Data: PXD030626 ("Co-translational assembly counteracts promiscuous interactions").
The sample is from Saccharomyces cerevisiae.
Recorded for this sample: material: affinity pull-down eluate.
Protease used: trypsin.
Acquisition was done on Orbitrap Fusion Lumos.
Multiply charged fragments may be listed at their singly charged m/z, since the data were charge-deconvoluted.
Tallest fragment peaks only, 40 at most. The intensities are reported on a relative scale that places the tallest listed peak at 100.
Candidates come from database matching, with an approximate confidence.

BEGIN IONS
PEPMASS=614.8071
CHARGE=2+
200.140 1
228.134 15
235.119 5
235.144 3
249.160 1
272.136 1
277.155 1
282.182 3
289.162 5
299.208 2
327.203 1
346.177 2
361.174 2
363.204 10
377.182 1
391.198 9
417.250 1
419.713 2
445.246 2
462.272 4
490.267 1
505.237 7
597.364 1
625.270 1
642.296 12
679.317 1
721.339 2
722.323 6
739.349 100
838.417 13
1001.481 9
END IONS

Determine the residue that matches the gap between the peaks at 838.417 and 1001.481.
The interval measures 163.064 and matches tyrosine (Y), residue mass 163.063.

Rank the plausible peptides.
1. GGLYVPHSENR (99%)

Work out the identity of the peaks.
200.140 a3
228.134 b3
235.119 int PH
249.160 int LY-CO
272.136 y2-NH3
277.155 int LY
289.162 y2
361.174 y6-H2O 2+
363.204 a4
391.198 b4
419.713 y7 2+
462.272 a5
490.267 b5
505.237 y4
625.270 y5-NH3
642.296 y5
721.339 y6-H2O
722.323 y6-NH3
739.349 y6
838.417 y7
1001.481 y8

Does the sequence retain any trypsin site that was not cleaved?
No missed cleavages.

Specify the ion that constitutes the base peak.
m/z 739.349 is y6: the last 6 residues (PHSENR), charge 1+.